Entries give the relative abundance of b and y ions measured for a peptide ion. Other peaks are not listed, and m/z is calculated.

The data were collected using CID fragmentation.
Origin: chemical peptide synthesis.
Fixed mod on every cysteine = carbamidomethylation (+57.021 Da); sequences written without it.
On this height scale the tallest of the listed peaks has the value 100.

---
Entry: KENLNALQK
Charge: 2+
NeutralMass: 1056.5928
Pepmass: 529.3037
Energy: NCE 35
peaks:
  - [258.145, 24, "b2"]
  - [275.171, 13, "y2"]
  - [300.161, 2, "b5++"]
  - [335.680, 5, "b6++"]
  - [372.188, 3, "b3"]
  - [388.255, 12, "y3"]
  - [392.222, 2, "b7++"]
  - [400.735, 2, "y7++"]
  - [456.251, 1, "b8++"]
  - [459.293, 15, "y4"]
  - [485.272, 7, "b4"]
  - [573.336, 28, "y5"]
  - [599.315, 5, "b5"]
  - [670.352, 25, "b6"]
  - [686.420, 18, "y6"]
  - [783.436, 41, "b7"]
  - [800.462, 69, "y7"]
  - [911.495, 42, "b8"]
  - [929.505, 100, "y8"]

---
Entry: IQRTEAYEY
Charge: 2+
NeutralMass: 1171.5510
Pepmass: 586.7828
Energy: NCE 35
peaks:
  - [182.081, 11, "y1"]
  - [242.150, 4, "b2"]
  - [311.124, 10, "y2"]
  - [398.251, 7, "b3"]
  - [431.725, 10, "b7++"]
  - [474.187, 14, "y3"]
  - [496.246, 100, "b8++"]
  - [499.299, 3, "b4"]
  - [545.224, 4, "y4"]
  - [628.341, 13, "b5"]
  - [699.378, 29, "b6"]
  - [775.314, 3, "y6"]
  - [862.442, 62, "b7"]
  - [931.416, 9, "y7"]
  - [991.484, 42, "b8"]

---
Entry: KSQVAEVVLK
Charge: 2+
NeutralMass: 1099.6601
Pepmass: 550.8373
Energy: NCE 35
peaks:
  - [216.134, 8, "b2"]
  - [260.197, 18, "y2"]
  - [344.193, 1, "b3"]
  - [359.265, 7, "y3"]
  - [371.708, 2, "b7++"]
  - [421.243, 2, "b8++"]
  - [443.261, 5, "b4"]
  - [458.334, 25, "y4"]
  - [477.785, 3, "b9++"]
  - [486.790, 6, "y9++"]
  - [514.298, 7, "b5"]
  - [587.376, 7, "y5"]
  - [643.341, 16, "b6"]
  - [658.413, 30, "y6"]
  - [742.409, 17, "b7"]
  - [757.482, 25, "y7"]
  - [841.478, 36, "b8"]
  - [885.540, 22, "y8"]
  - [954.562, 42, "b9"]
  - [972.572, 100, "y9"]

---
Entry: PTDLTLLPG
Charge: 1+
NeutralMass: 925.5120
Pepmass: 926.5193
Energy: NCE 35
peaks:
  - [314.135, 3, "b3"]
  - [427.219, 4, "b4"]
  - [528.266, 3, "b5"]
  - [613.392, 2, "y6"]
  - [641.350, 17, "b6"]
  - [754.435, 100, "b7"]
  - [851.487, 2, "b8"]

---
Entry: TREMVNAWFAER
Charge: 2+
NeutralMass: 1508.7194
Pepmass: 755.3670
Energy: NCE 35
peaks:
  - [258.156, 14, "b2"]
  - [304.162, 4, "y2"]
  - [375.199, 7, "y3"]
  - [387.199, 9, "b3"]
  - [401.697, 2, "b7++"]
  - [494.737, 8, "b8++"]
  - [518.239, 9, "b4"]
  - [522.267, 27, "y4"]
  - [562.271, 2, "y9++"]
  - [568.271, 8, "b9++"]
  - [603.790, 3, "b10++"]
  - [617.308, 12, "b5"]
  - [626.793, 4, "y10++"]
  - [668.311, 5, "b11++"]
  - [704.843, 9, "y11++"]
  - [708.346, 33, "y5"]
  - [731.350, 25, "b6"]
  - [779.383, 34, "y6"]
  - [802.388, 27, "b7"]
  - [893.426, 76, "y7"]
  - [988.467, 56, "b8"]
  - [992.495, 48, "y8"]
  - [1123.535, 57, "y9"]
  - [1135.535, 42, "b9"]
  - [1206.572, 35, "b10"]
  - [1252.578, 89, "y10"]
  - [1335.615, 100, "b11"]

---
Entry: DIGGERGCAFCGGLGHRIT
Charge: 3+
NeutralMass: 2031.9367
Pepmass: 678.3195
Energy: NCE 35
peaks:
  - [229.118, 3, "b2"]
  - [263.658, 2, "y4++"]
  - [286.140, 1, "b3"]
  - [292.169, 3, "y5++"]
  - [348.711, 2, "y6++"]
  - [377.222, 2, "y7++"]
  - [389.251, 8, "y3"]
  - [405.733, 8, "y8++"]
  - [458.701, 4, "b9++"]
  - [472.204, 3, "b5"]
  - [485.748, 11, "y9++"]
  - [526.310, 12, "y4"]
  - [532.235, 5, "b10++"]
  - [559.282, 8, "y10++"]
  - [583.331, 41, "y5"]
  - [594.801, 5, "y11++"]
  - [612.250, 11, "b11++"]
  - [628.305, 8, "b6"]
  - [640.761, 4, "b12++"]
  - [669.272, 34, "b13++"]
  - [696.415, 6, "y6"]
  - [703.327, 2, "y13++"]
  - [725.814, 3, "b14++"]
  - [753.437, 10, "y7"]
  - [754.324, 7, "b15++"]
  - [781.377, 6, "y14++"]
  - [810.458, 30, "y8"]
  - [822.854, 8, "b16++"]
  - [845.357, 8, "b8"]
  - [874.409, 7, "y16++"]
  - [900.904, 14, "b17++"]
  - [902.920, 100, "y17++"]
  - [916.394, 13, "b9"]
  - [957.447, 4, "b18++"]
  - [970.489, 16, "y9"]
  - [1063.463, 12, "b10"]
  - [1117.557, 2, "y10"]
  - [1223.493, 3, "b11"]
  - [1280.515, 2, "b12"]
  - [1337.536, 3, "b13"]
  - [1450.620, 2, "b14"]
  - [1507.642, 2, "b15"]

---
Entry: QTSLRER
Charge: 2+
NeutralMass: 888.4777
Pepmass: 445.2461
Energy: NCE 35
peaks:
  - [175.119, 100, "y1"]
  - [230.114, 8, "b2"]
  - [287.177, 12, "y4++"]
  - [304.162, 28, "y2"]
  - [317.146, 4, "b3"]
  - [330.693, 24, "y5++"]
  - [358.190, 12, "b6++"]
  - [381.217, 32, "y6++"]
  - [430.230, 32, "b4"]
  - [460.263, 4, "y3"]
  - [573.347, 8, "y4"]
  - [586.331, 12, "b5"]
  - [660.379, 20, "y5"]
  - [715.373, 80, "b6"]
  - [761.426, 4, "y6"]

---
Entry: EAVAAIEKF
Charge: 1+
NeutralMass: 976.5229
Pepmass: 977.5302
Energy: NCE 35
peaks:
  - [294.181, 8, "y2"]
  - [300.155, 4, "b3"]
  - [371.193, 21, "b4"]
  - [423.224, 27, "y3"]
  - [442.230, 62, "b5"]
  - [536.308, 39, "y4"]
  - [555.314, 83, "b6"]
  - [607.345, 35, "y5"]
  - [678.382, 56, "y6"]
  - [684.356, 100, "b7"]
  - [777.451, 21, "y7"]
  - [812.451, 77, "b8"]
  - [848.488, 14, "y8"]

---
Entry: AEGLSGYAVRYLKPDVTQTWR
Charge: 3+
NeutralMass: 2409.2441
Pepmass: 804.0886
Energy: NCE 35
peaks:
  - [258.108, 5, "b3"]
  - [361.198, 1, "y2"]
  - [371.193, 3, "b4"]
  - [395.714, 2, "y6++"]
  - [458.225, 2, "b5"]
  - [462.246, 3, "y3"]
  - [501.754, 15, "y8++"]
  - [502.762, 4, "b10++"]
  - [565.801, 3, "y9++"]
  - [584.293, 6, "b11++"]
  - [590.305, 4, "y4"]
  - [622.343, 2, "y10++"]
  - [640.835, 6, "b12++"]
  - [678.309, 5, "b7"]
  - [691.352, 12, "y5"]
  - [703.875, 10, "y11++"]
  - [704.883, 9, "b13++"]
  - [749.346, 5, "b8"]
  - [753.409, 7, "b14++"]
  - [781.926, 13, "y12++"]
  - [790.421, 29, "y6"]
  - [810.923, 1, "b15++"]
  - [831.460, 4, "y13++"]
  - [848.415, 2, "b9"]
  - [860.457, 3, "b16++"]
  - [866.978, 14, "y14++"]
  - [905.448, 8, "y7"]
  - [910.981, 3, "b17++"]
  - [948.510, 11, "y15++"]
  - [975.010, 11, "b18++"]
  - [977.021, 19, "y16++"]
  - [1002.500, 100, "y8"]
  - [1004.516, 13, "b10"]
  - [1020.537, 80, "y17++"]
  - [1025.534, 1, "b19++"]
  - [1077.079, 12, "y18++"]
  - [1105.589, 37, "y19++"]
  - [1118.573, 2, "b20++"]
  - [1130.595, 11, "y9"]
  - [1167.579, 6, "b11"]
  - [1170.111, 2, "y20++"]
  - [1280.663, 29, "b12"]
  - [1408.758, 7, "b13"]